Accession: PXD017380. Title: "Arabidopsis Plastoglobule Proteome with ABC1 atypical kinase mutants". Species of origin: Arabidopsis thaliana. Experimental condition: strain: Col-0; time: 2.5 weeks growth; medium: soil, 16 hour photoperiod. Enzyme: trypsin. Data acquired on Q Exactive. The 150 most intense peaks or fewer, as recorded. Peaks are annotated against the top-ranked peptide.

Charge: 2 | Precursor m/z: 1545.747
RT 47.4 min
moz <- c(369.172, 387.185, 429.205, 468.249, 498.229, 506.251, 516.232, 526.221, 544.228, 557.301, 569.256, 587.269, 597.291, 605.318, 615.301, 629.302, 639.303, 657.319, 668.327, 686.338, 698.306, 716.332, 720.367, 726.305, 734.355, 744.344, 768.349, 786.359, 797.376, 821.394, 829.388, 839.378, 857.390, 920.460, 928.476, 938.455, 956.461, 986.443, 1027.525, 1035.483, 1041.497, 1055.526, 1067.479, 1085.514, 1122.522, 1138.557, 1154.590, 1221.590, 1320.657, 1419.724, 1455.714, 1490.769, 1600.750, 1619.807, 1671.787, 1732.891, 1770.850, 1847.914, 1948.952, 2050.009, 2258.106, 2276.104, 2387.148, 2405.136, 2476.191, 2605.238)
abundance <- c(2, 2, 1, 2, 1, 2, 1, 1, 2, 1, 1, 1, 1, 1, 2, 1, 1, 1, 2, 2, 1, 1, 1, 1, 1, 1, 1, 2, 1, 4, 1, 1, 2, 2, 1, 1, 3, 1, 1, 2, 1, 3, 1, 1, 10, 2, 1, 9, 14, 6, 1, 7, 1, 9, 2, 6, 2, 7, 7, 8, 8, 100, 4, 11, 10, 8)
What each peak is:
m/z 369.172: b4-H2O+
m/z 387.185: b4+
m/z 468.249: b5-H2O+
m/z 506.251: y4+
m/z 544.228: int(PETTD)
m/z 597.291: b6-H2O+
m/z 605.318: y5+
m/z 615.301: b6+
m/z 668.327: b7-H2O+
m/z 686.338: b7+
m/z 734.355: y6+
m/z 797.376: b8-H2O+
m/z 821.394: y7+
m/z 920.460: y8+
m/z 1035.483: y9+
m/z 1122.522: y10+
m/z 1138.557: y21++
m/z 1221.590: y11+
m/z 1320.657: y12+
m/z 1419.724: y13+
m/z 1490.769: y14+
m/z 1600.750: b15+
m/z 1619.807: y15+
m/z 1671.787: b16+
m/z 1732.891: y16+
m/z 1770.850: b17+
m/z 1847.914: y17+
m/z 1948.952: y18+
m/z 2050.009: y19+
m/z 2258.106: y21-H2O+
m/z 2276.104: y21+
m/z 2387.148: y22-H2O+
m/z 2405.136: y22+
m/z 2476.191: y23+
m/z 2605.238: y24+
Best match: AESVVEAEPETTDIEAVVVSDVSEVTEEK - secure
Chemical formula: C130H212N30O56
Calculated mass: 3089.4663 Da
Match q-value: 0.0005
Specificity: one end was not made by the enzyme